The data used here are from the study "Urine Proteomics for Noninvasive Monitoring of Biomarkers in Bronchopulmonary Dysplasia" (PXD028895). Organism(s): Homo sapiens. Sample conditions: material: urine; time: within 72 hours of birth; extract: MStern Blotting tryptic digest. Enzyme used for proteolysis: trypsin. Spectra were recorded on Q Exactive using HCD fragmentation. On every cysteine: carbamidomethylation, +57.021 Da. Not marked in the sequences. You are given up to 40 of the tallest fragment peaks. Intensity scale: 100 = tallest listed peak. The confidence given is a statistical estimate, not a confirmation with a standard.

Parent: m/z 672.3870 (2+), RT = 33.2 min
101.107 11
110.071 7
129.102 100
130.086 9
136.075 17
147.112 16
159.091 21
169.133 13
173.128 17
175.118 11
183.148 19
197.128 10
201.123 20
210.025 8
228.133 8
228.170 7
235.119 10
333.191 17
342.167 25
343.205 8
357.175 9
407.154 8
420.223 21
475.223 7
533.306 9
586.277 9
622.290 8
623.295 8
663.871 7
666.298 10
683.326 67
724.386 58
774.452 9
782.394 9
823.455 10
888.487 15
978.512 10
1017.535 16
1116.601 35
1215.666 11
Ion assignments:
ion	m/z
y1	147.11
y2	333.19
y3	420.22
y4	533.31
y7	774.45
y8	888.49
y9	1017.54
y10	1116.60
y11	1215.67
b2	228.17
y1-18	129.10
y1-17	130.09
a1	101.11
prec-17^2	663.87
immonium W	159.09
Proposed sequence: KVVENGALLSWK, 0.99
Mods: none; Calculated monoisotopic mass: 1342.7609 Da; Precursor mass error: -1.1 ppm; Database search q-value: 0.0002; Protein match: Dystroglycan 1 (DAG1, Q14118); Residues: 250-261; Precursor neutral mass: 1342.759 Da
Likely also present: TVVQPSVGAAAGPVVPPCPGR (3+), giving y1 175.12, b2 201.12, y5 586.28, y6 683.33, y7 782.39, y9 978.51